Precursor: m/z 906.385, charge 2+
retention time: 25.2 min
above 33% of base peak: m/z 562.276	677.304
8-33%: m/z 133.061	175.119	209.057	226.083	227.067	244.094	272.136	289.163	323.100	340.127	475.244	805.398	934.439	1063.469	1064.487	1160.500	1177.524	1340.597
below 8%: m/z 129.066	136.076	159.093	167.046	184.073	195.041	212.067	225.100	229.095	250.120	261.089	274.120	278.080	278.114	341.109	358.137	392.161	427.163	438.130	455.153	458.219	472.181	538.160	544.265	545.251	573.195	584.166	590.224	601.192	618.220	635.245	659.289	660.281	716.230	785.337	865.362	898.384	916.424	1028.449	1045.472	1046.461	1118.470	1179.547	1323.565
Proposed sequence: DQNNYNEEKDSWNR
Estimated confidence: 99%
Mods: none; Calculated monoisotopic mass: 1810.7507 Da; Explained intensity: 80%; Bond coverage: 11 of 13; Protein: Acetylcholine receptor subunit delta (CHRND, Q07001); Organism: Homo sapiens
Matched peaks:
562.276	y(4)
677.304	y(5)
934.439	y(7)
244.094	b(2)
805.398	y(6)
1177.524	y(9)
175.119	y(1)
475.244	y(3)
227.067	b(2)-NH3
226.083	b(2)-H2O
289.163	y(2)
1160.500	y(9)-NH3
272.136	y(2)-NH3
340.127	b(3)-H2O
1340.597	y(10)
635.245	b(5)
545.251	y(4)-NH3
1045.472	y(8)-H2O
136.076	Imm-Y
455.153	b(4)-NH3
618.220	b(5)-NH3
472.181	b(4)
660.281	y(5)-NH3
392.161	int(NNY)
229.095	int(NN)
1046.461	y(8)-NH3
278.114	int(NY)
916.424	y(7)-H2O
659.289	y(5)-H2O
358.137	b(3)
1323.565	y(10)-NH3
250.120	int(NY-CO)
274.120	int(SW)
544.265	y(4)-H2O
159.093	Imm-W
341.109	b(3)-NH3
458.219	y(3)-NH3

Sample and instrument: The sample derives from Homo sapiens. Proteolysis was carried out with trypsin. Fragmentation | HCD.